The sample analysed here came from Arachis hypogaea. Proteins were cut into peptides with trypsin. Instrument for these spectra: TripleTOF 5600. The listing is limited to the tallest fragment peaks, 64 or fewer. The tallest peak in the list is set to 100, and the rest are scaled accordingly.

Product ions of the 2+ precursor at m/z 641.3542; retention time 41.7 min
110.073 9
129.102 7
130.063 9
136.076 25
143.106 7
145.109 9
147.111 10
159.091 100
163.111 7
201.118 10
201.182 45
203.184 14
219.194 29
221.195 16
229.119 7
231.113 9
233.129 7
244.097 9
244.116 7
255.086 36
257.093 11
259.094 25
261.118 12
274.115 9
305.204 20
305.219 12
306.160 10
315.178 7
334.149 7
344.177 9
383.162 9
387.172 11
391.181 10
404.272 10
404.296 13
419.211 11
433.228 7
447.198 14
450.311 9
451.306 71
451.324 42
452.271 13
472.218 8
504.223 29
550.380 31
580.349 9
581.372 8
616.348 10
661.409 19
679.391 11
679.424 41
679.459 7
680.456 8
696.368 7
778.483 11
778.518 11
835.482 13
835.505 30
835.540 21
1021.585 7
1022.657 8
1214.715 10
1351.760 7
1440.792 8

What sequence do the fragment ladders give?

The precursor sits at m/z 641.3542 with charge 2+, so the neutral mass is 1280.694 Da.

y ions in order from the C-terminus, measured from water plus a proton (19.018):
y1 451.324: +432.306 = K(+304.21)
y2 550.380: +99.056 = V
y3 679.424: +129.044 = E
y4 778.483: +99.059 = V
y5 835.505: +57.022 = G
y6 1021.585: +186.080 = W
Last y -> MH+ (whole peptide): 260.12 = maybe L/I + M(+15.99), or P + Y; order not shown

With a proton (1.007) as the starting point, the b ladder from the N-terminus reads:
b2 261.118: +260.111 = maybe L/I + M(+15.99), or P + Y; order not shown
b3 447.198: +186.080 = W
b4 504.223: +57.025 = G

Combined: <260.111>WGVEVK[iTRAQ8plex]. These steps give only the mass of each gap.

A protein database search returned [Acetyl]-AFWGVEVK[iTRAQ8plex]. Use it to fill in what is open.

[Acetyl]-AF accounts for the 260.111 gap (calc. 260.116).
The whole peptide comes to 1280.707 Da, against 1280.694 measured.

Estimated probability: 99%
What each peak is: 159.091 -> Imm-W | 233.129 -> a2 | 261.118 -> b2 | 419.211 -> a3 | 447.198 -> b3 | 451.324 -> y1 | 504.223 -> b4 | 550.380 -> y2 | 661.409 -> y3-H2O | 679.424 -> y3 | 778.483 -> y4 | 835.505 -> y5 | 1021.585 -> y6